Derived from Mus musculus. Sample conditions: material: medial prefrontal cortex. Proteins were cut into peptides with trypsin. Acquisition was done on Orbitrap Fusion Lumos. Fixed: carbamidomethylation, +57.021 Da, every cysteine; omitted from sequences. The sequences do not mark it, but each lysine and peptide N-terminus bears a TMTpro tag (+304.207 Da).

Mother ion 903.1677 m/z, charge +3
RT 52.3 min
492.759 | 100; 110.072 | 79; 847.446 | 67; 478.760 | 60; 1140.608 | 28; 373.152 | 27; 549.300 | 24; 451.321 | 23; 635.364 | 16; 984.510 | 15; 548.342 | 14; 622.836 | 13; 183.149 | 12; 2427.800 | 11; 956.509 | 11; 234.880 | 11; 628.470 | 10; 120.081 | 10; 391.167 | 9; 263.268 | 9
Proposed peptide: GVSSPDHIFLPIPNWEYK
Estimated confidence: 90%
Other possibilities: none
Modified residues: only the fixed ones
Molecular formula: C116[13C]14H193N25[15N]4O33
Error: +5.4 ppm
Explained intensity: 73%
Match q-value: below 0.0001
Measured neutral mass: 2706.481 Da
Order taken from the database: G1-S3, P5-D6, L10-I12, P13-Y17
Marked peaks: 110.072 (imm(H)) | 120.081 (imm(F)) | 451.321 (y1) | 492.759 (b7^2) | 548.342 (b3) | 549.300 (b8^2) | 622.836 (b9^2) | 635.364 (b4) | 847.446 (b6) | 956.509 (a7) | 984.510 (b7) | 1140.608 (y6)